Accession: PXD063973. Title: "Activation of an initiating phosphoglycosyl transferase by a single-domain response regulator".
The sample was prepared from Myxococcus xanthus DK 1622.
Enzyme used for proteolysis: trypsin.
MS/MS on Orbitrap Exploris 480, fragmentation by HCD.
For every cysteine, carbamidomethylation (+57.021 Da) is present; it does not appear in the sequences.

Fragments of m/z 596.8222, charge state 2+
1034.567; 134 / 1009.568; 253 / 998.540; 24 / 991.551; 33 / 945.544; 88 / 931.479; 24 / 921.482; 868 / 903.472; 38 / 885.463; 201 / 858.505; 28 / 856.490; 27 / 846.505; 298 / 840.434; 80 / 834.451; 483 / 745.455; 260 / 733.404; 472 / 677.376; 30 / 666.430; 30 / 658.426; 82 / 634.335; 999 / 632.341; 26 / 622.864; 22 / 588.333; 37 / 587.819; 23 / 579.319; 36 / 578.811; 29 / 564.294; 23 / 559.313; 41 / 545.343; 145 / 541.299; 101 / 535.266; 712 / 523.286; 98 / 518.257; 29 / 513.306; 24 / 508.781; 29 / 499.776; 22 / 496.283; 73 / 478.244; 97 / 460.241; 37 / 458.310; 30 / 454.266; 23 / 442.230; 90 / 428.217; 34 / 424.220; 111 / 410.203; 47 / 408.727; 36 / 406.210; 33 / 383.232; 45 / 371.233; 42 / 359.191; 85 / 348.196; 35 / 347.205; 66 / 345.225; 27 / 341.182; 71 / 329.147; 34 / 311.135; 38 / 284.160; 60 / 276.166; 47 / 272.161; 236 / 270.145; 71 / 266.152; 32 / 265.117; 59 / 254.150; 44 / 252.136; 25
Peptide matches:
1. SALSTVVGMATR (0.99)
Mods: none
Elemental formula: C49H89N15O17S
Mass error: +1.4 ppm
Cleavages seen: 9 of 11
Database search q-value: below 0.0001
From protein: Phosphatidylserine decarboxylase proenzyme (psd, Q1D614)
Residues: 16-27
Fragment assignments: 276.17 is y2+; 347.21 is y3+; 478.24 is y4+; 535.27 is y5+; 634.34 is y6+; 733.40 is y7+; 834.45 is y8+; 921.48 is y9+; 1034.57 is y10+; 272.16 is b3+; 359.19 is b4+; 460.24 is b5+; 559.31 is b6+; 408.73 is y8-H2O++; 903.47 is y9-H2O+; 508.78 is y10-H2O++; 254.15 is b3-H2O+; 341.18 is b4-H2O+; 442.23 is b5-H2O+; 541.30 is b6-H2O+; 587.82 is p-H2O++
Probable co-eluting peptide: ALYTSLSIVAR (2+), giving 345.23 is y3+; 458.31 is y4+; 545.34 is y5+; 658.43 is y6+; 745.46 is y7+; 846.51 is y8+; 1009.57 is y9+